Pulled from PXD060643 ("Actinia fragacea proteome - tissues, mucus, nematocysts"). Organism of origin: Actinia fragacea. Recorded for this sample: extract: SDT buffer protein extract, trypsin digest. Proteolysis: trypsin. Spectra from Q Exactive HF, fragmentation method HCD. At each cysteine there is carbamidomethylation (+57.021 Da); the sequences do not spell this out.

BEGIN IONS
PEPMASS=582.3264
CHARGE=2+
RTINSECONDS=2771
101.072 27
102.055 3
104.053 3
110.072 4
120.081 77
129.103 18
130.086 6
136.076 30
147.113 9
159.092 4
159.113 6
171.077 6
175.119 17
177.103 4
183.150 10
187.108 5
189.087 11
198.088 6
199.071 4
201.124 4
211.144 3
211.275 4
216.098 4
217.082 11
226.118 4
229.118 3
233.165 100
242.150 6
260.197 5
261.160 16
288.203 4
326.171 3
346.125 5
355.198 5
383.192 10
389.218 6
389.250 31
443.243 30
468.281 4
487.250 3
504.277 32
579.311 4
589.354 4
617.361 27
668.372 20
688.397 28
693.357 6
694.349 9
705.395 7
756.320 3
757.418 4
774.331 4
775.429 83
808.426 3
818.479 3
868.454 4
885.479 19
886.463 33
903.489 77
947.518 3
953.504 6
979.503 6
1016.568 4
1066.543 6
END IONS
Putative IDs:
1) FIQSAIDTLR, 0.99
Modifications: none
Formula: C52H86N14O16
Calculated monoisotopic mass: 1162.6346 Da
Explained intensity: 73%
Cleavages seen: 9 of 9
Source protein: Acidic mammalian chitinase-like (LOC116305530, A0A6P8IZG9)
Termini: one end was not made by the enzyme
Peaks accounted for: y1 = 175.119, y2 = 288.203, y3 = 389.250, y4 = 504.277, y5 = 617.361, y6 = 688.397, y7 = 775.429, y8 = 903.489, y9 = 1016.568, b2 = 261.160, b3 = 389.218, y4-NH3 = 487.250, y7-H2O = 757.418, y8-H2O = 885.479, y8-NH3 = 886.463, y8-H2O^2 = 443.243, a2 = 233.165, int. DT-CO = 189.087, int. QS-H2O = 198.088, int. DT-H2O = 199.071, int. ID-CO = 201.124, int. QS = 216.098, int. DT = 217.082, int. ID = 229.118, int. IQ = 242.150, imm. Q = 101.072, imm. F = 120.081